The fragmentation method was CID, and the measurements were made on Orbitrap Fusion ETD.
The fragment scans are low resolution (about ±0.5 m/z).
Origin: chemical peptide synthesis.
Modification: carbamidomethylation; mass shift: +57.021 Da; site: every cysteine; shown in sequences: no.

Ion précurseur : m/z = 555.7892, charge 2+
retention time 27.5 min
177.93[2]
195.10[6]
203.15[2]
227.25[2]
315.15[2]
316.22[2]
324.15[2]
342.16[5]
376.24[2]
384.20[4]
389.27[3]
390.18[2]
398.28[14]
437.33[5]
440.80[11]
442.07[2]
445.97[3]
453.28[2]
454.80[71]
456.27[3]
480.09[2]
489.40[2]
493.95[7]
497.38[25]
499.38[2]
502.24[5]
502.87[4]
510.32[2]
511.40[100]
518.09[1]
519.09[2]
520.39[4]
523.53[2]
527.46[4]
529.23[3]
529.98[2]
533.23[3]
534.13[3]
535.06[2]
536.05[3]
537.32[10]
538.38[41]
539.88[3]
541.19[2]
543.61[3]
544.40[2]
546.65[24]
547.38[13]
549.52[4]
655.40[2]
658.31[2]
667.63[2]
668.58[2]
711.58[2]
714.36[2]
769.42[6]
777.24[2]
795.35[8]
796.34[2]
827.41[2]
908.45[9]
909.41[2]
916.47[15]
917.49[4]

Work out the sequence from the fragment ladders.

The precursor has m/z 555.7892 and charge 2+, which gives a neutral mass of 1109.564 Da.

The y ions, taken from the C-terminus, build up from water plus a proton (19.018):
y2 203.15: +184.13 = perhaps A + L/I, or P + S (order unknown)
y4 453.28: +250.13 = perhaps H + L/I, or S + Y (order unknown)
y ion 769.42: +316.14 = perhaps C(+57.02) + R (order unknown)
y ion 916.47: +147.05 = F
From the last y ion to the whole peptide (MH+): 194.10 = perhaps G + H, or P + P (order unknown)

b series read N-terminus first; origin at a proton (1.007):
b2 195.10: +194.09 = perhaps G + H, or P + P (order unknown)
b3 342.16: +147.06 = F
b4 456.27: +114.11 = N
b6 658.31: +202.04 = perhaps A + M, or D + S, or T + T (order unknown)
b7 795.35: +137.04 = H
b8 908.45: +113.10 = L/I
End of the b ladder to MH+ - H2O: 184.11 = perhaps A + L/I, or P + S (order unknown)

What the steps support is [gap 194.09]FN[gap 202.04]HL[gap 184.13]; they leave the rest open. Leu and Ile weigh the same, so both are written L.

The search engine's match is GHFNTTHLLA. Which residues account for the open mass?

194.09 = GH (calculated 194.080)
202.04 = TT (calculated 202.095)
184.13 = LA (calculated 184.121)
Peptide mass: 1109.562 Da (calculated).

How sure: 99%
Fragment assignments: 195.10 -> b2+, 203.15 -> y2+, 342.16 -> b3+, 398.28 -> b7++, 453.28 -> y4+, 454.80 -> b8++, 456.27 -> b4+, 511.40 -> b9++, 529.23 -> a5+, 546.65 -> precursor-H2O++, 658.31 -> b6+, 769.42 -> y7+, 777.24 -> b7-H2O+, 795.35 -> b7+, 796.34 -> b7+ isotope, 908.45 -> b8+, 909.41 -> b8+ isotope, 916.47 -> y8+, 917.49 -> y8+ isotope